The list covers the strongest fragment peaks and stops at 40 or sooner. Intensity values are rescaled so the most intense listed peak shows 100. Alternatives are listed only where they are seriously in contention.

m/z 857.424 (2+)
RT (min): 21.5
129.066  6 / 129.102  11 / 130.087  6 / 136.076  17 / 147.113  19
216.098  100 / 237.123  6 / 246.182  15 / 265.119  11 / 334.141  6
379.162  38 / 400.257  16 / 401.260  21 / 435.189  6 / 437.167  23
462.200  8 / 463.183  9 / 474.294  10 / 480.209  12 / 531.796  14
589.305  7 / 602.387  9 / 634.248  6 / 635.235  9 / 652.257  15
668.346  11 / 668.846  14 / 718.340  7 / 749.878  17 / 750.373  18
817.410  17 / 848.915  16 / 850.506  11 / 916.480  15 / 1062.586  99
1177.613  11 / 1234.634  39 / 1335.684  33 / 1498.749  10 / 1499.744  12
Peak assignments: 129.102 y1-H2O, 130.087 y1-NH3, 136.076 immonium Y, 147.113 y1, 216.098 b2, 237.123 YT-CO internal, 246.182 y2, 265.119 YT internal, 379.162 b3, 437.167 YTGD internal, 462.200 b4-H2O, 463.183 b4-NH3, 474.294 y4, 480.209 b4, 531.796 y9(2+), 589.305 y10(2+), 602.387 y5, 634.248 b6-H2O, 635.235 b6-NH3, 652.257 b6, 668.346 y12(2+), 668.846 y12(2+) iso1, 718.340 PDTFKE internal, 749.878 y13(2+), 750.373 y13(2+) iso1, 848.915 p-NH3(2+), 850.506 y7, 1062.586 y9, 1177.613 y10, 1234.634 y11, 1335.684 y12, 1498.749 y13, 1499.744 y13 iso1
ID: TNYTGDPDTFKEVVK
How sure: 0.99
Mods: none
Molecular formula: C76H116N18O27
Theoretical neutral mass: 1712.8257 Da
Share of listed intensity explained: 88%
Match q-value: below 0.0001
Protein: 2-amino-3,7-dideoxy-D-threo-hept-6-ulosonate synthase (aroA', Q6LZE3)
Protein positions: 185-199
Neutral mass: 1712.833 Da
Stretches of unproven order: T1-N2, P7-D8, T9-F10, E12-V13

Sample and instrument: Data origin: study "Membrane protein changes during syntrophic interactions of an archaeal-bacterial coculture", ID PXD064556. Organisms in this study: Nitratidesulfovibrio vulgaris str. Hildenborough and Methanococcus maripaludis S2. Conditions of this sample: treatment: monoculture; material: whole cells; medium: CCMA medium, anaerobic, 37 °C; time: stationary phase. The proteins underwent trypsin digestion. Instrument: Orbitrap Exploris 480 (fragmentation by HCD).